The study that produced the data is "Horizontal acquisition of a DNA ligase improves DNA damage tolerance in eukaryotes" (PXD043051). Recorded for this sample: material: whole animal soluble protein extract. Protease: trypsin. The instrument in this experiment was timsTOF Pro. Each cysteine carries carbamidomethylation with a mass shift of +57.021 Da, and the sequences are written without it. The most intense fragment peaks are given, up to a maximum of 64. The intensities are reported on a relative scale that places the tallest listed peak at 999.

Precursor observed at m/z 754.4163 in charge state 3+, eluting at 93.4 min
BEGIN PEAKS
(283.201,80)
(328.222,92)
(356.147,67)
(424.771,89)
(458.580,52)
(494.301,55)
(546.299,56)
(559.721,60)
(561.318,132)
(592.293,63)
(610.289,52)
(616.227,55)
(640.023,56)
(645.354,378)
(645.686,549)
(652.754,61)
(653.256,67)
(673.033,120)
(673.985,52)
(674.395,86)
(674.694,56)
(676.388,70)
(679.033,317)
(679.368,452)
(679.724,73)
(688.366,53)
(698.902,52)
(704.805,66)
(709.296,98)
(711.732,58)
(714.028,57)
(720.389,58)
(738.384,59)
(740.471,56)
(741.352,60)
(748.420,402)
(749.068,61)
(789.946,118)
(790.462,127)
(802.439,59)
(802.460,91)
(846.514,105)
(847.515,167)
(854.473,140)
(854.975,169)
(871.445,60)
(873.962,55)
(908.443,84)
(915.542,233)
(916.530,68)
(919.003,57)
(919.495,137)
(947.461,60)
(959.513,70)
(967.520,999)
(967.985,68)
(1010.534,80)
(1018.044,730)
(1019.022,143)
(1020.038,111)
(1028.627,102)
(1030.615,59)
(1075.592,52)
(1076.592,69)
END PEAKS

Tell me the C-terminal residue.
It is arginine (R).

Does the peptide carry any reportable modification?
No, nothing to report.

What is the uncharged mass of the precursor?
It comes to 2260.227 Da, via (m/z − 1.00728) × 3.

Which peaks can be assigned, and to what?
561.318 y4
674.395 y5 +L
802.460 y6 +Q
915.542 y7 +L
1028.627 y8 +L
676.388 y10²⁺ +WH
789.946 y12²⁺ +IN
854.473 y13²⁺ +E
919.003 y14²⁺ +E
967.520 y15²⁺ +P
1018.044 y16²⁺ +T
679.033 y16³⁺
328.222 b3 +ILT
748.420 precursor-H2O³⁺
356.147 internal-PEE
679.368 y16³⁺+i
854.975 y13²⁺+i

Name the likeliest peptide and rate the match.
ILTPEEINWHLLQLCLLR 0.99